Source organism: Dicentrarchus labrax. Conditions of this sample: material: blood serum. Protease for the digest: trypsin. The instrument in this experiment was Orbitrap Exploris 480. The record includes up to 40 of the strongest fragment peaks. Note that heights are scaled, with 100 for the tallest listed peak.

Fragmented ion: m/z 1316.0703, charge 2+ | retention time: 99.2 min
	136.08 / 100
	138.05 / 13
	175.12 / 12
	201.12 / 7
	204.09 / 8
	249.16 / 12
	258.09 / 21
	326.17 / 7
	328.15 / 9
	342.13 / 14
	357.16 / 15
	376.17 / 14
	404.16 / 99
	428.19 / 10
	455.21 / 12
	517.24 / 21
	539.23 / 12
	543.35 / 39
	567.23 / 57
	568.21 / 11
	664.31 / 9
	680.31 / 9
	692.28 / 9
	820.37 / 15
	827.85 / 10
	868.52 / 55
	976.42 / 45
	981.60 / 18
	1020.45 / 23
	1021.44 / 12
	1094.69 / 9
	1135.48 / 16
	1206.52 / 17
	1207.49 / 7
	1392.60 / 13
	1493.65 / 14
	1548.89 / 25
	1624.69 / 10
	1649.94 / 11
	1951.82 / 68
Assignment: C[Pyro-carbamidomethyl]FIYIPTEMTWADAEKNC[Carbamidomethyl]QDR
Confidence: leaning
Identified fragments:
	136.08 / 100 [immonium Y]
	138.05 / 13 [?]
	175.12 / 12 [y1]
	201.12 / 7 [?]
	204.09 / 8 [?]
	249.16 / 12 [?]
	258.09 / 21 [?]
	326.17 / 7 [?]
	328.15 / 9 [int PTE]
	342.13 / 14 [?]
	357.16 / 15 [?]
	376.17 / 14 [a3]
	404.16 / 99 [b3]
	428.19 / 10 [?]
	455.21 / 12 [?]
	517.24 / 21 [?]
	539.23 / 12 [a4]
	543.35 / 39 [?]
	567.23 / 57 [b4]
	568.21 / 11 [?]
	664.31 / 9 [?]
	680.31 / 9 [b5]
	692.28 / 9 [y5]
	820.37 / 15 [y6]
	827.85 / 10 [?]
	868.52 / 55 [?]
	976.42 / 45 [y16^2]
	981.60 / 18 [?]
	1020.45 / 23 [y8]
	1021.44 / 12 [?]
	1094.69 / 9 [?]
	1135.48 / 16 [y9]
	1206.52 / 17 [y10]
	1207.49 / 7 [?]
	1392.60 / 13 [y11]
	1493.65 / 14 [y12]
	1548.89 / 25 [?]
	1624.69 / 10 [y13]
	1649.94 / 11 [?]
	1951.82 / 68 [y16]